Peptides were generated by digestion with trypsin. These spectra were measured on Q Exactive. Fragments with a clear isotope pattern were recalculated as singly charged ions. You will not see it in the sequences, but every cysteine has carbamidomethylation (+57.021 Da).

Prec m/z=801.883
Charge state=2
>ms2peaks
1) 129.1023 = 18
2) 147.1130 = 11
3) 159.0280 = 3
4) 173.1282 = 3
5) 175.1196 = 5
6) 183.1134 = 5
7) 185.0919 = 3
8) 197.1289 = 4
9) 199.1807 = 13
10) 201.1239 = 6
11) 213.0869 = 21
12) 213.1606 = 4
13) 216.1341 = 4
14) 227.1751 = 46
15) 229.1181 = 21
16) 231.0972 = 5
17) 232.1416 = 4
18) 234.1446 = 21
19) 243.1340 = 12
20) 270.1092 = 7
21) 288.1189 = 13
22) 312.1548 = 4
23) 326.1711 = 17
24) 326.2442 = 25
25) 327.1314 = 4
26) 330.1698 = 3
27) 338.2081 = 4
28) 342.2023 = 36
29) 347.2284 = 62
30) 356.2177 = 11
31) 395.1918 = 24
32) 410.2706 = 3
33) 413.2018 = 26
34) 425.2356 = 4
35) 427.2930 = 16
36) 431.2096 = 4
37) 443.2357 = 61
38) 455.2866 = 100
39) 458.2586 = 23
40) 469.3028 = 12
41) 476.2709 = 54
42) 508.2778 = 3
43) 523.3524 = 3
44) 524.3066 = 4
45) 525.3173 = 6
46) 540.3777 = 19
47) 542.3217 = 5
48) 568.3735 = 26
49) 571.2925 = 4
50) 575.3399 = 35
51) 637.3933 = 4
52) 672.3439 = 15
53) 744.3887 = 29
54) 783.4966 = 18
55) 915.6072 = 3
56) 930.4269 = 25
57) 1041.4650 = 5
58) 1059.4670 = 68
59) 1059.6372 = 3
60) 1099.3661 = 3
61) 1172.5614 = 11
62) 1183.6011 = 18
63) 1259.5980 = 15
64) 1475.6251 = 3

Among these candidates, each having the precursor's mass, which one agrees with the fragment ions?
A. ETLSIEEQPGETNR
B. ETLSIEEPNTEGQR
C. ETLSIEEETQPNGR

C. Matched b and y fragment ions: 7 for A, 7 for B and 11 for C.

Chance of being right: 99%
Ion assignments: y9 1059.4670 | y4 443.2357 | b4-18 413.2018 | y8 930.4269 | b2-18 213.0869 | b3-18 326.1711 | y6 672.3439 | y11 1259.5980 | y10 1172.5614 | y9-18 1041.4650 | b2 231.0972 | y1 175.1196 | y5 571.2925 | b4 431.2096 | y2 232.1416